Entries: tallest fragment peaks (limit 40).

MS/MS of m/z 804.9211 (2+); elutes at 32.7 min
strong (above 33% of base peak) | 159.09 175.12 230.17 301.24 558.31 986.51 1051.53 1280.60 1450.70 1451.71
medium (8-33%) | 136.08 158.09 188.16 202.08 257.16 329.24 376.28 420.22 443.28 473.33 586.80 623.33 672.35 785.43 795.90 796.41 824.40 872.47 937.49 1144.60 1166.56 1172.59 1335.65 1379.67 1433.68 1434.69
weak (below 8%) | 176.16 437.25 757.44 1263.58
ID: (tmt)-VNDNLSNWYVR [confident, 99%]
PTMs: a TMT 6/10/11-plex tag on the N-terminus
Molecular formula: C69[13C]4H110N19[15N]O21
Calculated mass: 1607.8259 Da
Precursor error: +1.1 ppm
Matched intensity: 73%
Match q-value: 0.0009
Neutral mass: 1607.828 Da
Cleavage: one end was not made by the enzyme
Residues whose order the peaks leave open: none
Fragment matches: 136.08 is immonium Y, 158.09 is y1-NH3, 159.09 is immonium W, 175.12 is y1, 230.17 is whole tag, 257.16 is y2-NH3, 301.24 is a1, 329.24 is b1, 420.22 is y3-NH3, 437.25 is y3, 443.28 is b2, 558.31 is b3, 623.33 is y4, 672.35 is b4, 757.44 is a5, 785.43 is b5, 796.41 is p-NH3++, 824.40 is y6, 872.47 is b6, 937.49 is y7, 986.51 is b7, 1051.53 is y8, 1144.60 is a8, 1166.56 is y9, 1172.59 is b8, 1263.58 is y10-NH3, 1280.60 is y10, 1335.65 is b9

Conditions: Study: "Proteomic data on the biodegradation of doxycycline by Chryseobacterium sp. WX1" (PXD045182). The sample material stems from Chryseobacterium sp. P567. Proteolytic enzyme: trypsin. Mass spectrometer: Orbitrap Exploris 480. Fragmentation method: HCD.